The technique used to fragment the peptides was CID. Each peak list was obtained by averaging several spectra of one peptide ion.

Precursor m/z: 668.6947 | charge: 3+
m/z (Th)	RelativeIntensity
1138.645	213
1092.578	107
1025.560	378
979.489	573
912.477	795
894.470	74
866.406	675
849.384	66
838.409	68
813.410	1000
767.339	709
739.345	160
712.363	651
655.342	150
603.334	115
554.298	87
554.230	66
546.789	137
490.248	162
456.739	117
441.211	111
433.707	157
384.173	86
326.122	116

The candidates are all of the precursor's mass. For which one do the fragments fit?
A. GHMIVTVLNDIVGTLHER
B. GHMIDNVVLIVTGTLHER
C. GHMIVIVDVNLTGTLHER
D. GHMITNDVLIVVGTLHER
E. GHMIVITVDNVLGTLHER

B, peptide GHMIDNVVLIVTGTLHER. For the b and y ions, the match counts are 5 for A, 19 for B, 6 for C, 5 for D and 5 for E.

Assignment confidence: firm
Peak assignments: b3+ 326.122; b7++ 384.173; b8++ 433.707; y3+ 441.211; y8++ 456.739; b9++ 490.248; b10++ 546.789; b5+ 554.230; y4+ 554.298; y5+ 655.342; y6+ 712.363; a7+ 739.345; b7+ 767.339; y7+ 813.410; a8+ 838.409; b8-NH3+ 849.384; b8+ 866.406; y8-H2O+ 894.470; y8+ 912.477; b9+ 979.489; y9+ 1025.560; b10+ 1092.578; y10+ 1138.645